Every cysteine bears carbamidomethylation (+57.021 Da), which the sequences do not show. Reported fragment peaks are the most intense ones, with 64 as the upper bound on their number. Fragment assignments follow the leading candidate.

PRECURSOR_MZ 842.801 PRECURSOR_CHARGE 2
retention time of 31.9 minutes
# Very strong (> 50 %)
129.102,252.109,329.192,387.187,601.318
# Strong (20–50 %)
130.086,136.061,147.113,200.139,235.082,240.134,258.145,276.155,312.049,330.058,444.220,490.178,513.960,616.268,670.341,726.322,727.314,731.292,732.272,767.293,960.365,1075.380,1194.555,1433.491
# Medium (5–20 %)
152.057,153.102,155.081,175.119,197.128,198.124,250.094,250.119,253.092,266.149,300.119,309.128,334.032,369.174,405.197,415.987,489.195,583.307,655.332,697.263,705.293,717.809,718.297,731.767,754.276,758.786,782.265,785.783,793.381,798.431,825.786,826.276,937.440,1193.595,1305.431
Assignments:
175.119	y_1
235.082	b_2-NH3
252.109	b_2
309.128	b_3
329.192	y_3
444.220	y_4
616.268	y_6
731.292	y_7
754.276	a_8
782.265	b_8
785.783	y_16^2
960.365	y_10
1075.380	y_11
1305.431	y_13
1433.491	y_15
Putative IDs: {"NHGADDDGGDDGDDGPR": "90%"}
Mods: none
Theoretical neutral mass: 1683.5993 Da
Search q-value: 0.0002

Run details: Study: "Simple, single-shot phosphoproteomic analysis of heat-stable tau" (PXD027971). Species listed for the study: Macaca mulatta and Rattus norvegicus. Sample details: material: dorsolateral prefrontal cortex; time: 15.5 years of age; age group: young; extract: heat-stable fraction, TiO2 phosphopeptide enrichment. The sample was digested using trypsin. Spectra from Q Exactive.